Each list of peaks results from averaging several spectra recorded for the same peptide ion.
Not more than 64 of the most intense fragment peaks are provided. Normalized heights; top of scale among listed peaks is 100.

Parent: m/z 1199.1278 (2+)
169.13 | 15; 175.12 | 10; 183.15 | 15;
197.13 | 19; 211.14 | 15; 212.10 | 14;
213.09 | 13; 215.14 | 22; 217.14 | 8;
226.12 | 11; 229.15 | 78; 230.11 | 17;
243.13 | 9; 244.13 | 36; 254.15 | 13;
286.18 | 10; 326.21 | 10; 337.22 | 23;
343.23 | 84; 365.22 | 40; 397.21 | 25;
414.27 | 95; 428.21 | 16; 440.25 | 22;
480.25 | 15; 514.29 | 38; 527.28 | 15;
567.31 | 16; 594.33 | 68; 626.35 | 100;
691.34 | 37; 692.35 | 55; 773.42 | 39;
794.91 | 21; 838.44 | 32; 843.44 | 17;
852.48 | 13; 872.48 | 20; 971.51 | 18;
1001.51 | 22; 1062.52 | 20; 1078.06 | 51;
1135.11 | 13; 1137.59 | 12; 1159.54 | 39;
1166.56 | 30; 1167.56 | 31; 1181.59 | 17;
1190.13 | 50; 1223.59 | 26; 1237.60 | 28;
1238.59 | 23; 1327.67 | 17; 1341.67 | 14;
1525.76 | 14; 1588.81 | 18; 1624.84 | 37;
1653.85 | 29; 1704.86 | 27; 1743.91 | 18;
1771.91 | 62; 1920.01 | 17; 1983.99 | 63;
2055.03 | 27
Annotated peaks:
y3 +PVK: 343.23
y4 +A: 414.27
y6 +PD: 626.35
y7 +F: 773.42
y8 +V: 872.48
y15: 1588.81
y15++: 794.91
y21++: 1078.06
b2 +EL: 243.13
b4 +PG: 397.21
b11: 1137.59
b15: 1525.76
b16 +V: 1624.84
b17 +F: 1771.91
b19 +PD: 1983.99
b20 +A: 2055.03
y2-NH3: 229.15
y3-NH3: 326.21
a2: 215.14
a17: 1743.91
precursor-H2O++: 1190.13
internal PV-CO: 169.13
internal LP-CO: 183.15
internal PV: 197.13
internal LP: 211.14
internal PD: 213.09
internal PDAPV: 480.25
internal PGLIAD: 567.31
Proposed peptide: ELPGLIADGRDMGTVVFPDAPVK
Assignment confidence: 0.90
Other possibilities: none
Modified residues: none | Formula: C107H173N27O33S | Monoisotopic mass: 2396.2410 Da | Order not fixed by the main ion series: E1-L2, P3-G4, L5-D8, G9-D11, M12-V15, P18-D19, P21-K23

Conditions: Taxonomy: Escherichia coli. Fragment ions were generated by HCD.